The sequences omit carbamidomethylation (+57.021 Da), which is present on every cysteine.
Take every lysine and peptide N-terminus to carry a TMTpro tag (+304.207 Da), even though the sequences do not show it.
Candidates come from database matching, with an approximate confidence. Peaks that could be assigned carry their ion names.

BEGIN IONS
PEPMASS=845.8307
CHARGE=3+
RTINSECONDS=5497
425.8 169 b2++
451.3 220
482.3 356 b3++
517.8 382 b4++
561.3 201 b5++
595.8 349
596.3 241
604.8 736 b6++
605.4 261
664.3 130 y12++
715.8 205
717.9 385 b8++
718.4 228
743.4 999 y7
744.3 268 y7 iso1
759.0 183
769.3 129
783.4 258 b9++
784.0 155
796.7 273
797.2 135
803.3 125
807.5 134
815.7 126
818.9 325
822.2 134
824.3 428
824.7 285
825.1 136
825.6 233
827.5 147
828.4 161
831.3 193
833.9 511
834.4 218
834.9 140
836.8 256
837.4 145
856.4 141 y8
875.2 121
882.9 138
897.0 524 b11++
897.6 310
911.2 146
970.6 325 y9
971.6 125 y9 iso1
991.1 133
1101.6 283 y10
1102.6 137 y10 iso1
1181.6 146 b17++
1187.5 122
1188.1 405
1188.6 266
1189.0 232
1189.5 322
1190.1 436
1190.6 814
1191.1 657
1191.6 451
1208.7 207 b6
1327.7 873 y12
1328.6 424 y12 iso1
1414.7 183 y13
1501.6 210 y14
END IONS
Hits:
  KIIASSPEMNLPTVSALR, secure
Molecular formula: C100[13C]14H197N25[15N]4O32S | Monoisotopic mass: 2534.4751 Da | Error: -1.9 ppm | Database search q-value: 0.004 | From protein: Pyrroline-5-carboxylate reductase 2 (PYCR2, Q96C36) | Residues: 29-46 | Measured neutral mass: 2534.470 Da | Termini: one end was not made by the enzyme | Residues whose order the peaks leave open: K1-I2, P7-E8, P12-L17

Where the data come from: organism=Homo sapiens. Sample conditions: strain: Ramos; material: cells; extract: streptavidin enrichment of probe-labelled proteins (protein-directed ABPP); method: TMT multiplex, MS3, Orbitrap; multiplexed conditions: DMSO or competitors FWG-1A, FWG-1B, FWG-2A, FWG-2B (50 µM, 3 h) followed by alkyne probes FWG-3A, FWG-3B, FWG-4A, FWG-4B (10 µM, 1 h); fraction: 10. Protein cleavage by trypsin. Peptide fragmentation: CID. Fragment tolerance: 0.5 m/z.